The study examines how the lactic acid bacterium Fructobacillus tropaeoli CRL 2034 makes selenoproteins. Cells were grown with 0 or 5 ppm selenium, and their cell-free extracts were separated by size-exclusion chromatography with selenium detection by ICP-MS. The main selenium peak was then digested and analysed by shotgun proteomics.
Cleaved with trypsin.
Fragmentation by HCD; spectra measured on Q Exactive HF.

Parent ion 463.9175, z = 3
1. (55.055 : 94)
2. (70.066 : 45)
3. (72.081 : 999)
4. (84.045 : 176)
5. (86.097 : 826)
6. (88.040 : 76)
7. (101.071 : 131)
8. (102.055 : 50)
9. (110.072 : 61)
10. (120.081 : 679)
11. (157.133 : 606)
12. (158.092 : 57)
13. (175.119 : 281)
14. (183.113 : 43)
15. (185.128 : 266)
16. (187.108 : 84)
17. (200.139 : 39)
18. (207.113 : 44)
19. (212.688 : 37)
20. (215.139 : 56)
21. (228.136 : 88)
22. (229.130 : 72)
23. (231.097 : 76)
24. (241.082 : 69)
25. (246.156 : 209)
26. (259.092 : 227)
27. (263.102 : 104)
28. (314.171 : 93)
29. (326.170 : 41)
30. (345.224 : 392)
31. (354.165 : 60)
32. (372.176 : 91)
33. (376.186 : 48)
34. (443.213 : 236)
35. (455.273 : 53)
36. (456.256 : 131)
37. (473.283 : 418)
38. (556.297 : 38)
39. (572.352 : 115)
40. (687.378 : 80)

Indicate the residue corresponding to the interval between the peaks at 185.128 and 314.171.
Peak-to-peak difference 129.043; matches glutamate (E), residue mass 129.043.

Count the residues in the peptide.
Length: 12 residues.

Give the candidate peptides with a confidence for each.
{"AIEEIFDVQVAR": "near certain"}

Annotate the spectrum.
immonium V (72.08), immonium E-H2O (84.05), immonium L/I (86.10), immonium D (88.04), immonium Q (101.07), immonium E (102.06), immonium F (120.08), a2 (157.13), y1-NH3 (158.09), y1 (175.12), b2 (185.13), int. VQ-CO (200.14), int. VQ (228.14), y2-NH3 (229.13), int. EE-CO (231.10), int. EE-H2O (241.08), y2 (246.16), int. EE (259.09), int. FD (263.10), b3 (314.17), y3 (345.22), int. IEE-H2O (354.17), int. IEE (372.18), int. IFD (376.19), b4 (443.21), y4-H2O (455.27), y4-NH3 (456.26), y4 (473.28), b5 (556.30), y5 (572.35), y6 (687.38)

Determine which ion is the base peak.
That's immonium V at m/z 72.081, in other words the immonium ion of valine.

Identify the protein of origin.
Large ribosomal subunit protein uL23 (rplW, A0A3F3HBM4), residues 41 to 52.

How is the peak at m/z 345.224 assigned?
For m/z 345.224, the assignment is y3: the last 3 residues (VAR), charge 1+.

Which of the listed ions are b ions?
b2, b3, b4 and b5.